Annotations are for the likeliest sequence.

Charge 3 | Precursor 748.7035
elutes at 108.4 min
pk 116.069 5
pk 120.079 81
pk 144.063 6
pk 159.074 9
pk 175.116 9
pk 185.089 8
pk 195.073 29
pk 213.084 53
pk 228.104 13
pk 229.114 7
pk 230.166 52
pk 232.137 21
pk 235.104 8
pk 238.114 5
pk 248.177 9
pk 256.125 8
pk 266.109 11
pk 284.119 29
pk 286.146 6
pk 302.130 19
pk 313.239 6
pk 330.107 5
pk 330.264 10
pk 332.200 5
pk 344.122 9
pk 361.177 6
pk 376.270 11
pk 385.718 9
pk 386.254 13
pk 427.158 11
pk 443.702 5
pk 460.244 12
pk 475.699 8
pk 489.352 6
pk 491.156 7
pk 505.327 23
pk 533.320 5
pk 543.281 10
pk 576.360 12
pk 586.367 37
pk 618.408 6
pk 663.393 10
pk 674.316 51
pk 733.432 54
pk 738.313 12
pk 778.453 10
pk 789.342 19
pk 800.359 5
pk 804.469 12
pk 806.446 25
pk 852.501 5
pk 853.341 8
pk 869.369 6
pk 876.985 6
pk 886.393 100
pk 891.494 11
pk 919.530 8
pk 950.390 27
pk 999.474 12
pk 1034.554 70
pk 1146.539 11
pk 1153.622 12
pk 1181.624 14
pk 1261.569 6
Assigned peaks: 175.12 (y1), 232.14 (y2), 361.18 (y3), 460.24 (y4), 738.31 (y6), 853.34 (y7), 950.39 (y8), 475.70 (y8++), 144.06 (b1), 302.13 (b3), 806.45 (b5), 919.53 (b6), 1034.55 (b7), 1181.62 (b8), 543.28 (y5-CH4SO), 674.32 (y6-CH4SO), 789.34 (y7-CH4SO), 886.39 (y8-CH4SO), 443.70 (y8-CH4SO++), 999.47 (y9-CH4SO), 1146.54 (y10-CH4SO), 1261.57 (y11-CH4SO), 213.08 (b2-H2O), 284.12 (b3-H2O), 116.07 (a1), 778.45 (a5), 1153.62 (a8), 344.12 (internal PDM), 491.16 (internal PDMM[Oxidation]), 576.36 (internal AFK[TMT6plex]), 586.37 (internal K[TMT6plex]LD), 618.41 (internal FK[TMT6plex]L), 663.39 (internal SAFK[TMT6plex]), 733.43 (internal FK[TMT6plex]LD), 120.08 (imm(F)), 230.17 (cleaved tag)
Rank 1: [Acetyl]-TSAFK[TMT6plex]LDFLPDMM[Oxidation]VEGR
P(correct): 60%
Competing matches: [Acetyl]-TSAFK[TMT6plex]LDFLPDM[Oxidation]MVEGR 35%
Taxon: Mus musculus | Measured neutral mass: 2243.089 Da

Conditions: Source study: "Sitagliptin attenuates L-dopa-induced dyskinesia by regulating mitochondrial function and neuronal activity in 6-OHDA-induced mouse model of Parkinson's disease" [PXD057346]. Origin (species): Mus musculus. Experimental condition: run type: fraction series; material: striatum; mixed conditions: vehicle + L-dopa and sitagliptin + L-dopa; fraction: fraction 03. The digesting enzyme was trypsin. Mass spectrometer Orbitrap Exploris 240, fragmentation HCD.